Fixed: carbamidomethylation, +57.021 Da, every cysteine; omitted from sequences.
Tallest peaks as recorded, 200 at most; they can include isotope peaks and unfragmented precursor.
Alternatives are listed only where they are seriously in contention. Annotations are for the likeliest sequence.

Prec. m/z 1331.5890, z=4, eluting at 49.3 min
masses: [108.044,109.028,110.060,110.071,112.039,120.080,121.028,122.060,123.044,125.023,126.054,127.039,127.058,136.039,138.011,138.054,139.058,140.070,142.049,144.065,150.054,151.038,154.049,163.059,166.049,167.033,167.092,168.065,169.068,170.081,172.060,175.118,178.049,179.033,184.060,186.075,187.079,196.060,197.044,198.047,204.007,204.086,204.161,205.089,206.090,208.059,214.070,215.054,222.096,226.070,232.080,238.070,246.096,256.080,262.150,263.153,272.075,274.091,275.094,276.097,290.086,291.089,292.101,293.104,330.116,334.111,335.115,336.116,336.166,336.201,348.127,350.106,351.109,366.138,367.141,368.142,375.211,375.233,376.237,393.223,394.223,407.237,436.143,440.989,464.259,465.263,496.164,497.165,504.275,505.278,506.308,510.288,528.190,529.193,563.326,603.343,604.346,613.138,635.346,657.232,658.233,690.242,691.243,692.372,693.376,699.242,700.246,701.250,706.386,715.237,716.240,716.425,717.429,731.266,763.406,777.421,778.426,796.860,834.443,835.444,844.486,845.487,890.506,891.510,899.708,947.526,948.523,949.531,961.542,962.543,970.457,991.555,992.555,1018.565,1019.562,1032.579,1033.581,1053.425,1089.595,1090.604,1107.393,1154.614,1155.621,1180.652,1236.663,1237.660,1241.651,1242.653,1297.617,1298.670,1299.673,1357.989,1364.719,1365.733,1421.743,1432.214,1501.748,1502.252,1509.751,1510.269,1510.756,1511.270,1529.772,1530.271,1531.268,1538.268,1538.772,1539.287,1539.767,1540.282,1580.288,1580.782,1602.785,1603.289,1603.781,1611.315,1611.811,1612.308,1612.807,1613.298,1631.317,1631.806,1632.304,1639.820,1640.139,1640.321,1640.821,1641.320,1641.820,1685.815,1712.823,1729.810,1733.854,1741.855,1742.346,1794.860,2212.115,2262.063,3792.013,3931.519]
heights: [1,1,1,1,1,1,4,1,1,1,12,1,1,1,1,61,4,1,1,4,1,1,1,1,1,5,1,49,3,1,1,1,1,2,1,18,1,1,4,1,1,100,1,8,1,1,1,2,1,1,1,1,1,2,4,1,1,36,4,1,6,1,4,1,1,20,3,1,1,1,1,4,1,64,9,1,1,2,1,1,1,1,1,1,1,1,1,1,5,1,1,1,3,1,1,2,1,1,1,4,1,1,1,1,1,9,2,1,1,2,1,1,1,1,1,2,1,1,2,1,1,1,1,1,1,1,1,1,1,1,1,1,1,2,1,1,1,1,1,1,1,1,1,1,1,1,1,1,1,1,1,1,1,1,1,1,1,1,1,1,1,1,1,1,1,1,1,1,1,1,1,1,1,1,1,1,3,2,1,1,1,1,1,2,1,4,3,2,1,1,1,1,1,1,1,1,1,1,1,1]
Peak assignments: nothing assigned
Hits: not identified

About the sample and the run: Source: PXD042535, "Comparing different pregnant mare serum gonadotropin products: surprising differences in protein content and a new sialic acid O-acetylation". The biological source of the sample is Equus caballus. The study compares the protein composition and the site-specific N-glycosylation of four commercial pregnant mare serum gonadotropin (equine chorionic gonadotropin) products by proteomics. Each product is one run, analysed for protein identification and glycopeptides. Sample details: material: pregnant mare serum gonadotropin product; product: company A. Proteolytic enzyme: trypsin. Recorded on Q Exactive.